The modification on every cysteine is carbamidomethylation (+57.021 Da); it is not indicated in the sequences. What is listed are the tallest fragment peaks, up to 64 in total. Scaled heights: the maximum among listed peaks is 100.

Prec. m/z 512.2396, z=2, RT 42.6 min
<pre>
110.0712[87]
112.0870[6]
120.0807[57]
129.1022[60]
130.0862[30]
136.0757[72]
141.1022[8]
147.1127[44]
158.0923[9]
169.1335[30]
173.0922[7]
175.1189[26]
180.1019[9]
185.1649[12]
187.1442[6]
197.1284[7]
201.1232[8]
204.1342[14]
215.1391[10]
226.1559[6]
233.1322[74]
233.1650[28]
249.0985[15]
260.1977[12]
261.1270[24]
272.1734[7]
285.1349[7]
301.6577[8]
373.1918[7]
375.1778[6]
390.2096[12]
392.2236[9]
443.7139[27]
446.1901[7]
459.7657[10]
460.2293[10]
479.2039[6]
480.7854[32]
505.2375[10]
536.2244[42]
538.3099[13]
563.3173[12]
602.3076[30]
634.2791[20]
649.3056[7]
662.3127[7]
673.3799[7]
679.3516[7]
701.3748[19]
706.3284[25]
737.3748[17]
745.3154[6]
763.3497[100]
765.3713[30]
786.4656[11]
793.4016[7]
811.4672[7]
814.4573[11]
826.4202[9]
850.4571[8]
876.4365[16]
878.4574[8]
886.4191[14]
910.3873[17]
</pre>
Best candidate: M(+15.99)LGGLGSCGR (prob. 0.50); alternatively M(+15.99)LGGIGSCGR (prob. 0.50)
The I/L forms fit the peaks equally well.
Precursor neutral mass: 1022.465 Da
Peak labels for the leading candidate: 175.1189 is y1 +R; 479.2039 is y4 +SCG; 536.2244 is y5 +G; 649.3056 is y6 +L; 706.3284 is y7 +G; 763.3497 is y8 +G; 876.4365 is y9 +L; 261.1270 is b2 +M(+15.99)L; 158.0923 is y1-NH3; 197.1284 is b2-CH4SO; 233.1322 is a2; 112.0870 is imm R-NH3

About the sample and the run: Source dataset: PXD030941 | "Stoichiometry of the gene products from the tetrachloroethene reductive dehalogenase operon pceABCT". Sample source (organism): Dehalobacter restrictus. Enzyme: trypsin. Fragmentation by HCD; spectra measured on Orbitrap Exploris 480.